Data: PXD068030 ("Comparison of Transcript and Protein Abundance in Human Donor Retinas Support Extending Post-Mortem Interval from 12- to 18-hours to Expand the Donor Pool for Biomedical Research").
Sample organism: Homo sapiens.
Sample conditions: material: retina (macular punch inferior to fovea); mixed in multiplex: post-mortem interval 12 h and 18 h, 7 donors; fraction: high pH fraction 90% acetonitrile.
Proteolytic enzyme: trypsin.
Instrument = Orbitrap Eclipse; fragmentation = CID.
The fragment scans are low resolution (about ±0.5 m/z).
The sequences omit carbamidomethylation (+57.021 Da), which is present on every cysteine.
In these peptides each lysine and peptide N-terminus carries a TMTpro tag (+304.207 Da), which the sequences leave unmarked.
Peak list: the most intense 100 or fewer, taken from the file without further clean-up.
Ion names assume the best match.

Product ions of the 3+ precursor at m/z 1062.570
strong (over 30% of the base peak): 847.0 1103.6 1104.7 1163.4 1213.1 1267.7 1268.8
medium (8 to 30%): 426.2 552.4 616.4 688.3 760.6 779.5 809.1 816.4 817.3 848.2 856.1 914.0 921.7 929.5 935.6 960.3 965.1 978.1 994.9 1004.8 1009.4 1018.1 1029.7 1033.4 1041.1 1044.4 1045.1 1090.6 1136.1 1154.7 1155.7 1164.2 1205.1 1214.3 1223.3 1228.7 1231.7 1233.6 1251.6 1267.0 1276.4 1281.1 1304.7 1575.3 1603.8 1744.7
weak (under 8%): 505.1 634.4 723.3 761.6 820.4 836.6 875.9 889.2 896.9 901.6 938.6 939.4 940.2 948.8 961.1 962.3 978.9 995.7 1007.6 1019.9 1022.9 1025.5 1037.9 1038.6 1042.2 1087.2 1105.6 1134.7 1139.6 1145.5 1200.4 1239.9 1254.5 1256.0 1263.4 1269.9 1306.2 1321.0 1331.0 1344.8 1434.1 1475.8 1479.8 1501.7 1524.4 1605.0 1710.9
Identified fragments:
y6: 935.6
y8 +PA: 1103.6
y8(2+): 552.4
y9 +Q: 1231.7
y9(2+): 616.4
y10 +L: 1344.8
y11 +M: 1475.8
y15(2+): 960.3
b4: 779.5
b7 +PDY: 1154.7
b8 +L: 1267.7
b12: 1710.9
b12(2+): 856.1
b13(2+) +M: 921.7
b14(2+) +L: 978.1
b16(2+) +QP: 1090.6
y16-H2O(2+): 1007.6
b12-H2O(2+): 847.0
y8 13C: 1104.7
b8 13C: 1268.8
Candidate: LLTFPDYLPCSVMLQPAPQDSGK - confident, 99%
PTMs: only the fixed ones
Chemical formula: C132[13C]14H231N29[15N]4O41S2
Share of listed intensity explained: 38%
Cleavages seen: 9 of 22
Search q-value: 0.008
Observed mass: 3184.688 Da
Termini: one end was not made by the enzyme
Stretches of unproven order: L1-F4, P5-Y7, P9-V12, P18-K23